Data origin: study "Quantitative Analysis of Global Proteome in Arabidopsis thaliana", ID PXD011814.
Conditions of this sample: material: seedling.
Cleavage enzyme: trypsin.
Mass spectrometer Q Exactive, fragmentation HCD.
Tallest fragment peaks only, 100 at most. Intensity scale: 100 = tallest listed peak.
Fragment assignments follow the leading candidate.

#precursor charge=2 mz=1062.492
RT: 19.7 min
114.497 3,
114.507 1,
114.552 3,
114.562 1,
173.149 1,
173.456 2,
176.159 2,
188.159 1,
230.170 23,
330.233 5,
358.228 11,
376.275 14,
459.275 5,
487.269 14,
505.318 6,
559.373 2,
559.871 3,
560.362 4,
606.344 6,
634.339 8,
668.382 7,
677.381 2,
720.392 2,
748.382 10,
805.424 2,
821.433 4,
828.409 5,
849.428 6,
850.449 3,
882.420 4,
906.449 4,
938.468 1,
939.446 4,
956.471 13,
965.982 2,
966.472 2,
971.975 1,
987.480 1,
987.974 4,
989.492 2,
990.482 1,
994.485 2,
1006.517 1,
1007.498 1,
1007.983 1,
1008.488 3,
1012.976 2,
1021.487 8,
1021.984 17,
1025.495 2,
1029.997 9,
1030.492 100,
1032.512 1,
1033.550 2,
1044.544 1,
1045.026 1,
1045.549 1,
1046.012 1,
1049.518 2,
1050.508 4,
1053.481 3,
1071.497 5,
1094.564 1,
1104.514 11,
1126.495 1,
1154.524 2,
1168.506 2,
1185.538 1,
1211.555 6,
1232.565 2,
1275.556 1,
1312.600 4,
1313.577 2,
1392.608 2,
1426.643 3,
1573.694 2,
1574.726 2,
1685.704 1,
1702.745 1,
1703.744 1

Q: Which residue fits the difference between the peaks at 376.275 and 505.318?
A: Taking the difference yields 129.043, in agreement with glutamate (E), residue mass 129.043.

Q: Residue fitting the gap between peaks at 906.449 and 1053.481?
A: The separation is 147.032, consistent with methionine (M) with oxidation at residue mass 147.035.

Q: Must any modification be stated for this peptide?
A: Yes. Mods: a TMT 6/10/11-plex tag on the N-terminus, oxidation on M7, carbamidomethylation on C10 and a TMT 6/10/11-plex tag on K13.

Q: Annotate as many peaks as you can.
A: intact tag 230.17; a1+ 330.23; b1+ 358.23; y1+ 376.28; a2+ 459.28; b2+ 487.27; y2+ 505.32; a3+ 606.34; b3+ 634.34; y3+ 668.38; a4+ 720.39; b4+ 748.38; a5+ 821.43; y4+ 828.41; b5+ 849.43; b6+ 906.45; y5-H2O+ 938.47; y5-NH3+ 939.45; y5+ 956.47; b7-CH4SO+ 989.49; a7+ 1025.50; parent-CH4SO++ 1030.49; b7+ 1053.48; y6+ 1071.50; b8-CH4SO+ 1104.51; b8+ 1168.51; y8-CH4SO+ 1211.56; b9-CH4SO+ 1232.57; y8+ 1275.56; y9-CH4SO+ 1312.60; b10-CH4SO+ 1392.61; y10-CH4SO+ 1426.64

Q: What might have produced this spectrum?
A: [TMT6plex]-QEFNTGM[Oxidation]DQC[Carbamidomethyl]YEK[TMT6plex] (prob. 99%)

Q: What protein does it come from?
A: Inactive GDSL esterase/lipase-like protein 23 (GLL23, Q8W4H8), residues 220 to 232; the same sequence is also encoded elsewhere (other genes: 2).

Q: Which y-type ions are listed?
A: y1, y2, y3, y4, y5, y6 and y8.

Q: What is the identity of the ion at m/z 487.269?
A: The m/z 487.269 peak is b2+, meaning the first 2 residues (QE), charge 1+.